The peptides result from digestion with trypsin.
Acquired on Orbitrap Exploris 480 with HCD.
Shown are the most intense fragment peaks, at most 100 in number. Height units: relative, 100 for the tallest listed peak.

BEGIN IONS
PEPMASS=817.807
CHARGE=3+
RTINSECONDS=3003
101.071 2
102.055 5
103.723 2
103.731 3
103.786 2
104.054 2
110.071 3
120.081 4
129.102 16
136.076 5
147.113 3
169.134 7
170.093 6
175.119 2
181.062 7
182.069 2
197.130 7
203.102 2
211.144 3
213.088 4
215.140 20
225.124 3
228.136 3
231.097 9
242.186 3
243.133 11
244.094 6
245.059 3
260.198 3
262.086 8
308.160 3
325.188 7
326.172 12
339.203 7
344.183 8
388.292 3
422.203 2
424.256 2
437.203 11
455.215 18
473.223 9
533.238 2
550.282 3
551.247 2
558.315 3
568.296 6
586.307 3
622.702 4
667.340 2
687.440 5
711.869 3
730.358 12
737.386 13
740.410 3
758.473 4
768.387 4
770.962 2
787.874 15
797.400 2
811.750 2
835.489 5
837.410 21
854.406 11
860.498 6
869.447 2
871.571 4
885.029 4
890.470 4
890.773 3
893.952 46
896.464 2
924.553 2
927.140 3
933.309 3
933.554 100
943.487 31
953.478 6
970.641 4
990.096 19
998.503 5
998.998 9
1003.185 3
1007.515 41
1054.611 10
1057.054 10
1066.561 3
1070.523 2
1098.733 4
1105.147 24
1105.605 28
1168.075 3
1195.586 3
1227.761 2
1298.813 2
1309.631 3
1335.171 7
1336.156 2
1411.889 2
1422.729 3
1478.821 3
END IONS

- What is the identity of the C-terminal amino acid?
  Lysine, K.

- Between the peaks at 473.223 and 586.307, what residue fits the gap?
  That is a gap of 113.084, so it matches leucine or isoleucine (L/I) (residue mass 113.084).

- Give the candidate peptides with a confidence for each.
  ELTELPVEELAEKVIAGEIKIK [0.99]

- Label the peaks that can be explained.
  y17 2+ 933.554
y20 2+ 1105.147
a2 215.140
y18 2+ 990.096
b4-H2O 455.215
y1-H2O 129.102
b3-H2O 326.172
b2 243.133
y19 2+ 1054.611
b4 473.223
b3 344.183
b5-H2O 568.296
y6 687.440
a1 102.055
y15 2+ 835.489
y7 758.473
y9 970.641
y16 2+ 885.029
y10 1098.733
y8 871.571
b2-H2O 225.124
b5 586.307
y3 388.292
a5 558.315
y1 147.113
y2-H2O 242.186
y2 260.198
y11 1227.761
y12 1298.813
y17-H2O 2+ 924.553
y13 1411.889
y14 2+ 770.962

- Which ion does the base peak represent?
  At m/z 933.554 the ion is y17 2+, which denotes the last 17 residues (PVEELAEKVIAGEIKIK), charge 2+.

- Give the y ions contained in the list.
  y1, y2, y3, y6, y7, y8, y9, y10, y11, y12, y13, y14, y15, y16, y17, y18, y19 and y20.